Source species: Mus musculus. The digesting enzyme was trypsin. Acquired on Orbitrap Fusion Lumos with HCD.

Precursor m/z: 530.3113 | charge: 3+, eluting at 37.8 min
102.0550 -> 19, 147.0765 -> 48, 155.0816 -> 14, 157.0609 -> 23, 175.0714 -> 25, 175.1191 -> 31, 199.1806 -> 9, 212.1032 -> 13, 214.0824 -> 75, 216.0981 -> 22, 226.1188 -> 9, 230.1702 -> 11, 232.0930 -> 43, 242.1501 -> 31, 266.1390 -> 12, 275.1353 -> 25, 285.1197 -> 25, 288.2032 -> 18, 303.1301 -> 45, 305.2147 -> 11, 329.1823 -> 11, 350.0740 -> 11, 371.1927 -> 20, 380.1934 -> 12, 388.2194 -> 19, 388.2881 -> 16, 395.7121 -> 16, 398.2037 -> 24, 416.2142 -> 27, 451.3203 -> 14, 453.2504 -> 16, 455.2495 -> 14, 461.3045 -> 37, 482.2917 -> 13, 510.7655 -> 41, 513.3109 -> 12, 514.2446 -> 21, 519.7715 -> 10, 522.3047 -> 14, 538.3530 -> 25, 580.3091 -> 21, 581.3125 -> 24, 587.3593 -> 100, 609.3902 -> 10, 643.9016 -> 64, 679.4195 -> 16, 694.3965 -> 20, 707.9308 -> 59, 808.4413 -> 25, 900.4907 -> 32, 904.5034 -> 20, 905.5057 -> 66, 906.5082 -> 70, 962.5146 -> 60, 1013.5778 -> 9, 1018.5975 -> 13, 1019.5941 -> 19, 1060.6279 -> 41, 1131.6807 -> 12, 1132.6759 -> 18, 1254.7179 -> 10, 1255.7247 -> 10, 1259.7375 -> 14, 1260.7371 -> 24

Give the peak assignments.
587.3593 is y7++, 214.0824 is b3-H2O, 643.9016 is y8++, 707.9308 is y10++, 147.0765 is a2, 303.1301 is b4, 232.0930 is b3, 1060.6279 is y6, 242.1501 is int. GAL, 175.1191 is y1, 416.2142 is b5, 175.0714 is b2, 285.1197 is b4-H2O, 275.1353 is a4, 398.2037 is b5-H2O, 157.0609 is b2-H2O, 216.0981 is int. SGA, 514.2446 is y4-NH3, 388.2194 is a5, 679.4195 is y9++, 522.3047 is y6-NH3++, 482.2917 is y5++, 266.1390 is y4++, 305.2147 is whole tag, 329.1823 is int. SGAL, 226.1188 is int. PQ

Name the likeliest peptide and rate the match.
{"SSGALLPK(tmtpro)PQMR": 0.99}